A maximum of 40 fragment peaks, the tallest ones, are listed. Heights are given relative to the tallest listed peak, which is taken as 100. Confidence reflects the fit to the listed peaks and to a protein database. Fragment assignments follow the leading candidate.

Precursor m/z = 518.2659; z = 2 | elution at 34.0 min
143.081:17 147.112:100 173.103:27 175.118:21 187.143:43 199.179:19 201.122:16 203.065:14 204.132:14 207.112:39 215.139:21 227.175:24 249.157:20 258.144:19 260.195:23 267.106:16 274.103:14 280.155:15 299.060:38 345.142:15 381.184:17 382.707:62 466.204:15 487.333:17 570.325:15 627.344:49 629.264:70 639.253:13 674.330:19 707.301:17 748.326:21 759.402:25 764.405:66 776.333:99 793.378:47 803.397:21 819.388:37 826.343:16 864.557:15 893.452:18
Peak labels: 143.081 [b2]; 147.112 [y1]; 260.195 [y2]; 267.106 [internal EH]; 382.707 [y6++]; 466.204 [b5]; 570.325 [y4]; 627.344 [y5]; 629.264 [b6]; 764.405 [y6]; 776.333 [b7]; 893.452 [y7]
Suggested sequence: AAEHGYFLK
Match probability: 0.99
PTMs: none; Chemical formula: C49H70N12O13; Monoisotopic mass: 1034.5185 Da; Precursor error: -1.2 ppm; Share of listed intensity explained: 47%; Backbone bonds with an ion: 7 of 8; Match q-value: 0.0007; Source protein: Probable alpha,alpha-trehalose-phosphate synthase [UDP-forming] 7 (TPS7, Q9LMI0); Protein's organism: Arabidopsis thaliana; Order not shown by the fragments: none

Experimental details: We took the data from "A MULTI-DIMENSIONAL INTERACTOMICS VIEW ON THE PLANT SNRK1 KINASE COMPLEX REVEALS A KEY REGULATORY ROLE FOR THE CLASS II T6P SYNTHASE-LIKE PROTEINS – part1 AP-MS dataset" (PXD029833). The biological material was derived from Arabidopsis thaliana. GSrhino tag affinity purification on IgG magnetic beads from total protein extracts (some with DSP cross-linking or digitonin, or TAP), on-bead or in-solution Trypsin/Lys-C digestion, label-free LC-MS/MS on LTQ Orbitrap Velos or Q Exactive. The proteins were cleaved with trypsin.